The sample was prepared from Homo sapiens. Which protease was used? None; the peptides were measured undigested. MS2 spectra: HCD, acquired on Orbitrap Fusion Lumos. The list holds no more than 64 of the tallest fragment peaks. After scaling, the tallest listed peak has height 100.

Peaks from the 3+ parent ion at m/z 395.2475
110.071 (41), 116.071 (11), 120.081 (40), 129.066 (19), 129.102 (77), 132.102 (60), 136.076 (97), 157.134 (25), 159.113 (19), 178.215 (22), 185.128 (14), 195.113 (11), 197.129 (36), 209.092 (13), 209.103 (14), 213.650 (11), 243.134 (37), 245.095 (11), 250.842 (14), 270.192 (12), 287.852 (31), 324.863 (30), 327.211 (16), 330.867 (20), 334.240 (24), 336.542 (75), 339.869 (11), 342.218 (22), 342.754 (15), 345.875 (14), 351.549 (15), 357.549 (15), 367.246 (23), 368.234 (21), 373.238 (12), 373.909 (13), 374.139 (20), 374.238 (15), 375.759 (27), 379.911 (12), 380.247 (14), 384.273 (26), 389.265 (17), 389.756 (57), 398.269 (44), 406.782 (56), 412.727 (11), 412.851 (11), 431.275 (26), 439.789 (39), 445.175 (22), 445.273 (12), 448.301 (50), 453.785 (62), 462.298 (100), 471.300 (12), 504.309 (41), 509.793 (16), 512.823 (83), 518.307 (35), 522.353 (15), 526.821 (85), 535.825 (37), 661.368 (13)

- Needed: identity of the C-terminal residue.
  Leucine or isoleucine (L/I)

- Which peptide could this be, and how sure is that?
  RLRLKQQEL
Estimated confidence: 99%

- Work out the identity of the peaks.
  132.102: y1 +L; 270.192: b2 +RL; 213.650: b3²⁺ +R; 334.240: b5²⁺ +LK; 398.269: b6²⁺ +Q; 462.298: b7²⁺ +Q; 526.821: b8²⁺ +E; 243.134: y2-H2O; 522.353: b4-NH3; 389.265: b6-H2O²⁺; 389.756: b6-NH3²⁺; 453.785: b7-NH3²⁺; 518.307: b8-NH3²⁺

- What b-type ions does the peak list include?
  b2, b3, b5, b6, b7 and b8.